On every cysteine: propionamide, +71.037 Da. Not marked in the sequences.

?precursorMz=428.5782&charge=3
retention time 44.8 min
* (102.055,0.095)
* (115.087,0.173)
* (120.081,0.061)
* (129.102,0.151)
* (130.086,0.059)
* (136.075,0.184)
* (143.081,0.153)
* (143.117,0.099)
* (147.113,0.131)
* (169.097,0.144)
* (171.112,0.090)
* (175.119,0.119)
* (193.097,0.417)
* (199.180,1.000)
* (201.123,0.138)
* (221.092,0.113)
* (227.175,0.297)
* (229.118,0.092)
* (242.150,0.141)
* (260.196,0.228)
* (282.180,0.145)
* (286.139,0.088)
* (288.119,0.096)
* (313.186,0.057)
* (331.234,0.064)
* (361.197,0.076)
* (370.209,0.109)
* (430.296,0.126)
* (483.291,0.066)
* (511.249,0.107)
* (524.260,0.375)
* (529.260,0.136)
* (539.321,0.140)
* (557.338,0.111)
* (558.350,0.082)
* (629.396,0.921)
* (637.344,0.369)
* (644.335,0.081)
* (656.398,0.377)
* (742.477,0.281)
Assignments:
  102.055 imm E
  115.087 a(2)
  129.102 y(1)-H2O
  130.086 y(1)-NH3
  143.081 b(2)
  147.113 y(1)
  242.150 b(3)
  260.196 y(2)
  282.180 internal PAL
  286.139 internal VAD
  288.119 internal ADT
  313.186 b(4)
  331.234 y(3)
  511.249 b(6)-H2O
  529.260 b(6)
  539.321 y(5)-H2O
  656.398 y(6)
Interpretation: AAVADTVVEPALK - 0.99
Modified residues: none | Elemental formula: C57H98N14O19 | Error: -0.4 ppm | Matched intensity: 30% | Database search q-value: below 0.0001 | Protein: Villin-1 (VIL1, Q3SZP7) | Protein positions: 238-250 | Precursor neutral mass: 1282.713 Da | Residues the ladder does not order: D5-T6, V8-P10

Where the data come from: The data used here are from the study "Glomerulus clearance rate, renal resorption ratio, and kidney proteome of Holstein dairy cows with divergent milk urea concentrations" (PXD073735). Biological source: Bos taurus. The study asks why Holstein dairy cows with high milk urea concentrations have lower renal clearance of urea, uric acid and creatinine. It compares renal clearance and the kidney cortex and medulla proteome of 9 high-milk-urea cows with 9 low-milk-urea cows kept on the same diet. Recorded for this sample: strain: German Holstein; material: kidney cortex and medulla; medium: total mixed ration, 15% crude protein. Digestion: trypsin. MS instrument: Q Exactive HF.